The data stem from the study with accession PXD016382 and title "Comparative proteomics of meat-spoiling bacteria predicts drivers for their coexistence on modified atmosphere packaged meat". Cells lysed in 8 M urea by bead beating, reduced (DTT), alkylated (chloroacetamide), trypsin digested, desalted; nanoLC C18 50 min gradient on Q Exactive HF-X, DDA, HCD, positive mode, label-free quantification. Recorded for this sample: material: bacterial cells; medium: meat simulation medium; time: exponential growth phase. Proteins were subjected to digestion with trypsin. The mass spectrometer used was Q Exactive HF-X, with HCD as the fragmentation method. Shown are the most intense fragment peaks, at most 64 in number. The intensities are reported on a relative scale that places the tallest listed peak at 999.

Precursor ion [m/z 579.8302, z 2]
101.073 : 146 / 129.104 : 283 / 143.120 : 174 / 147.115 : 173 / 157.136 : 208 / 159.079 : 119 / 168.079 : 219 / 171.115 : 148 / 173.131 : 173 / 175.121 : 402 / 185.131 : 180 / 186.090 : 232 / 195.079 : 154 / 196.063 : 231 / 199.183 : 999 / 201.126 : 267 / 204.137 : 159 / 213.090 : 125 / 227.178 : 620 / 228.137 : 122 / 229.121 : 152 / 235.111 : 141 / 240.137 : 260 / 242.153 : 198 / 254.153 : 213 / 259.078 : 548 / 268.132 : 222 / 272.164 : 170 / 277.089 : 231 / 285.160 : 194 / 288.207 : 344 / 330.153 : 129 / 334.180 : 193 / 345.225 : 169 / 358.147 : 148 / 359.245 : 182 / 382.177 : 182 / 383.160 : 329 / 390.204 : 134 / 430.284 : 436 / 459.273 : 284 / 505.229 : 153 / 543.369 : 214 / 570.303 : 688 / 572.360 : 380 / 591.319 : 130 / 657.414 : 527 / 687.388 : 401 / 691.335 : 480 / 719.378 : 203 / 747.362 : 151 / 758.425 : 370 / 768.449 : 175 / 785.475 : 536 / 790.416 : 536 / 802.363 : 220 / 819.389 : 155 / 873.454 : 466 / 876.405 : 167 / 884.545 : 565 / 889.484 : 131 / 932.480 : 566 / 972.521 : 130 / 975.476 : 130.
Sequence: IILQSVDAN[+0.9840]GK [good]
Mods: deamidation on N9; Matched intensity: 23%; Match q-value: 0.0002; Neutral mass: 1157.646 Da; Residues the ladder does not order: S5-V6, A8-N9
Peak labels: Q immonium (101.073) | y1-H2O (129.104) | y1 (147.115) | a2 (199.183) | y2 (204.137) | b2 (227.178) | y4 (390.204) | y5 (505.229) | y7 (691.335) | y8-NH3 (802.363) | y8 (819.389) | y9 (932.480)